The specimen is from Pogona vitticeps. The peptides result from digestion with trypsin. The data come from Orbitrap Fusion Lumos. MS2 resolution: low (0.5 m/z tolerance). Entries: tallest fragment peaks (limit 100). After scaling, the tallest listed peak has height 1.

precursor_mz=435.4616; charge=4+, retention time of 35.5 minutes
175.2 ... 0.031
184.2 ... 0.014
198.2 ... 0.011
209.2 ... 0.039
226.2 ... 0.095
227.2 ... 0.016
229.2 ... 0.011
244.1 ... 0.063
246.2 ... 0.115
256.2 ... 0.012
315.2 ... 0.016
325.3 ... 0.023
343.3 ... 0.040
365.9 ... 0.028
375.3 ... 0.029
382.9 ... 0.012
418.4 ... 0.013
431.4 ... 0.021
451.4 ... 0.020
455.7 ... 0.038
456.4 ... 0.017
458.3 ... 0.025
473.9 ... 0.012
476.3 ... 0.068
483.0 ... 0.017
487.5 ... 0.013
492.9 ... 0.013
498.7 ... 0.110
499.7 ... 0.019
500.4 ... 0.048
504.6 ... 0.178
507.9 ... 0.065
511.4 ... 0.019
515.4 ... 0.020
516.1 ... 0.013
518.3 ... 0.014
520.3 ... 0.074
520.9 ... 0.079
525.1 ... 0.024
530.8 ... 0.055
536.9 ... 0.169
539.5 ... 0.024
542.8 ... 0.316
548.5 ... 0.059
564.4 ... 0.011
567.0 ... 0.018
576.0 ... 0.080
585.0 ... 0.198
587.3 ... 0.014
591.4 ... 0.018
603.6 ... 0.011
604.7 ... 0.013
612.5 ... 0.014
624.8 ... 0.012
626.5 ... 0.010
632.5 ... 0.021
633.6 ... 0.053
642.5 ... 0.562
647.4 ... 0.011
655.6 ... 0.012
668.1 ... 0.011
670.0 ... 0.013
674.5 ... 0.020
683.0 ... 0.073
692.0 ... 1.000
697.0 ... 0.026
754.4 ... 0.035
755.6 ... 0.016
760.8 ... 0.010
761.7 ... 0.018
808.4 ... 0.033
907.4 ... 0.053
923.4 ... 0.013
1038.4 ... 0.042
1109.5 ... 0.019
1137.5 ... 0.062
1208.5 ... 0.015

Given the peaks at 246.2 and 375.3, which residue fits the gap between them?
Difference 129.1, in line with glutamate (E) (residue mass 129.0).

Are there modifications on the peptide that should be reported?
Modifications to report: none.

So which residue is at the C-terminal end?
Arginine (R).

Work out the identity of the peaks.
{"175.2": "y1", "246.2": "y2", "375.3": "y3", "476.3": "y4", "754.4": "y6", "520.3": "y8^2+", "585.0": "y9^2+", "642.5": "y10^2+", "692.0": "y11^2+", "504.6": "y12^3+", "542.8": "y13^3+", "632.5": "b10^2+", "458.3": "y4-H2O", "536.9": "y13-H2O^3+", "498.7": "b12^3+ or y12-NH3^3+", "755.6": "y6 M+1"}

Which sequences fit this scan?
IDKVDEERYDTEAR
Posterior probability: 99%

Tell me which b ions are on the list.
b10.